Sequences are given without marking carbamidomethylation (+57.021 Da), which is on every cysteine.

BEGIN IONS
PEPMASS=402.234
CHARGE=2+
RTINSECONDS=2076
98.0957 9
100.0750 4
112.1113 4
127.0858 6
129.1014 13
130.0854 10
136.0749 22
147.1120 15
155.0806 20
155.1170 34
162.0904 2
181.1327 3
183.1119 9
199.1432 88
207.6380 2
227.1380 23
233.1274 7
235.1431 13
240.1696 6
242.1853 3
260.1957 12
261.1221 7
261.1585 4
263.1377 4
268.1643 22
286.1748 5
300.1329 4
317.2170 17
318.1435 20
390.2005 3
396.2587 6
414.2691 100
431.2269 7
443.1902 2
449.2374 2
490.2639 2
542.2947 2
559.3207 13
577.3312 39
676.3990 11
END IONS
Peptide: (+26)-TVYPGLK
Probability: 0.85
Monoisotopic mass: 802.4589 Da
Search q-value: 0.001
Precursor neutral mass: 802.453 Da
Stretches of unproven order: none
Peak annotations: y1 (147.1120), y2 (260.1957), y3 (317.2170), y4 (414.2691), y4 2+ (207.6380), y5 (577.3312), y6 (676.3990), b2 (227.1380), b3 (390.2005), y1-H2O (129.1014), y1-NH3 (130.0854), y2-H2O (242.1853), y4-H2O (396.2587), a1 (100.0750), a2 (199.1432), int PG-CO (127.0858), int PG (155.0806), int YP-CO (233.1274), int VY-CO (235.1431), int YP (261.1221), int VY (263.1377), int PGL (268.1643), int YPG (318.1435), int YPGL (431.2269), immonium Y (136.0749)

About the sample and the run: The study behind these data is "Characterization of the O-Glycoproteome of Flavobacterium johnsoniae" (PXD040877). This sample is of Flavobacterium johnsoniae UW101 origin. Conditions of this sample: strain: UW101; material: soluble fraction; extract: SDS-PAGE gel bands, trypsin digest. Peptides were generated by digestion with trypsin. The instrument in this experiment was Orbitrap Fusion Lumos.